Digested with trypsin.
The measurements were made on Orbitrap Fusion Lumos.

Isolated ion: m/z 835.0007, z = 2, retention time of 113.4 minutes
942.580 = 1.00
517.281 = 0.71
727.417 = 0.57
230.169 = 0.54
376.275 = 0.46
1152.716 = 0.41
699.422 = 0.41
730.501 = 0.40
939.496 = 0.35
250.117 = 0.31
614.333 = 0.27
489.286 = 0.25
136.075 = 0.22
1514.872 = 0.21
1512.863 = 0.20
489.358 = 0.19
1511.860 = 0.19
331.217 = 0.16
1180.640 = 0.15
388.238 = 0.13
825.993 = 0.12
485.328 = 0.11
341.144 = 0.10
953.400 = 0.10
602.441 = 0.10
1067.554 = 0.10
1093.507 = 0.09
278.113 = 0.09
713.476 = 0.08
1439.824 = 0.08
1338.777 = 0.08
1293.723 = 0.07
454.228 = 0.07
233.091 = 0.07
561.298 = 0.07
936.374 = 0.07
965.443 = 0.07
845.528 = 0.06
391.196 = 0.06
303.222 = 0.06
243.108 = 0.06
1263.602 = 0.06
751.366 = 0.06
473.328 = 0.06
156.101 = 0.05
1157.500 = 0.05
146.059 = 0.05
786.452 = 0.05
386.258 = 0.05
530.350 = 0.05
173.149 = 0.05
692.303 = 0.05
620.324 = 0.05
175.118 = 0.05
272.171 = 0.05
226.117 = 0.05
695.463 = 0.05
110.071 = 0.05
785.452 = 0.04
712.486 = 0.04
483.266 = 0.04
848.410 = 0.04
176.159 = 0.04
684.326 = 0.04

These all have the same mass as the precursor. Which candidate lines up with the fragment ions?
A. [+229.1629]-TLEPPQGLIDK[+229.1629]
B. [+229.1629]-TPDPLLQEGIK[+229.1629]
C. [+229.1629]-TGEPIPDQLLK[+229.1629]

The answer is C. Counting the matched b and y ions gives 4 for A, 6 for B and 17 for C.

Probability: 99%
Assignments: 230.17 [cleaved tag]; 303.22 [a1]; 331.22 [b1]; 341.14 [internal PDQ]; 376.28 [y1]; 388.24 [b2]; 454.23 [internal IPDQ]; 489.29 [a3]; 489.36 [y2]; 517.28 [b3]; 602.44 [y3]; 614.33 [b4]; 699.42 [a5]; 712.49 [y4-H2O]; 713.48 [y4-NH3]; 727.42 [b5]; 730.50 [y4]; 825.99 [precursor-H2O++]; 845.53 [y5]; 939.50 [b7]; 942.58 [y6]; 1067.55 [b8]; 1152.72 [y8]; 1180.64 [b9]; 1293.72 [b10]; 1338.78 [y10]